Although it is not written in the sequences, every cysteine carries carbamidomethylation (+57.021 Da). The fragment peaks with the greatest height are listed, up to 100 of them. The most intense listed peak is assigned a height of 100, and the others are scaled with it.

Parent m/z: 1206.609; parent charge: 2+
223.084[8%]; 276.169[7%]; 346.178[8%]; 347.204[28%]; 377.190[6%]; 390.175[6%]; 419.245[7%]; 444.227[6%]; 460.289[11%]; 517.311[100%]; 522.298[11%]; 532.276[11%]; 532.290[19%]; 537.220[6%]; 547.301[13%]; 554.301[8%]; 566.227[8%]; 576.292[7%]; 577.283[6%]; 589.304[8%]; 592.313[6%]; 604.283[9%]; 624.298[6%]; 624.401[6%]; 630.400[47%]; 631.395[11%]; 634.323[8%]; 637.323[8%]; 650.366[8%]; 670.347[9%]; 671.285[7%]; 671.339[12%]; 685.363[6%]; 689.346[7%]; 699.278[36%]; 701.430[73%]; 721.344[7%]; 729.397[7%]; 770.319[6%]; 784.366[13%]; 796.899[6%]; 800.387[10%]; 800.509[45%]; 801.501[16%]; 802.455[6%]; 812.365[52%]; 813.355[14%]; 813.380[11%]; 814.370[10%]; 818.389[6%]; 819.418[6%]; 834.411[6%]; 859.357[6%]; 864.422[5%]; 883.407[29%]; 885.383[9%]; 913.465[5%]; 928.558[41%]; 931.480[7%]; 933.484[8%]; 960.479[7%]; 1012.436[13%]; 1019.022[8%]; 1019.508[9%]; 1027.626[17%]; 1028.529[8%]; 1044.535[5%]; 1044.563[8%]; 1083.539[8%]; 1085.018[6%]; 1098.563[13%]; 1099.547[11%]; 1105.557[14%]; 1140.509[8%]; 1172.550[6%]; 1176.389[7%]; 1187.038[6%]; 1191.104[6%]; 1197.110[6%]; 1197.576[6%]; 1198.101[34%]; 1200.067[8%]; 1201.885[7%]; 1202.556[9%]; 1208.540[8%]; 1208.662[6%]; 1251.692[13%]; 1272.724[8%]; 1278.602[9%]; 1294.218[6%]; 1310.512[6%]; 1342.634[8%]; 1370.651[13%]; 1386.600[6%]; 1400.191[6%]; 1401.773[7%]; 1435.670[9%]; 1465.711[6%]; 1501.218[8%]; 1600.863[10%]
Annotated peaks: 276.169: y2 +TR | 347.204: y3 +A | 460.289: y4 +I | 517.311: y5 +G | 630.400: y6 +I | 701.430: y7 +A | 800.509: y8 +V | 928.558: y9 +Q | 1027.626: y10 +V | 1272.724: y12 +NM | 1600.863: y15 +AEQ | 1019.022: y18^2+ +CYI | 1083.539: y19^2+ +E | 699.278: b5 | 812.365: b6 +I | 883.407: b7 +A | 1012.436: b8 +E | 1140.509: b9 +Q | 671.285: a5 | 784.366: a6 | 1198.101: p-NH3^2+ | 566.227: ECYI internal
Best candidate: FVECYIAEQNMVQVAIGIATR (confident, 99%)
Modifications: only the fixed ones
Chemical formula: C106H170N28O32S2
Calculated mass: 2411.1977 Da
Explained intensity: 49%
Bond coverage: 16 of 20
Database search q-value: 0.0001
Precursor neutral mass: 2411.203 Da
Order not shown by the fragments: F1-V2, C4-Y5, N10-M11, T20-R21

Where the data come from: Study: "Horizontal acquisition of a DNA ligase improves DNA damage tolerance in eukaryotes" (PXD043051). The sample originates from Adineta vaga. Sample details: material: whole animal soluble protein extract. Peptides were generated by digestion with trypsin. The spectra were recorded on timsTOF Pro.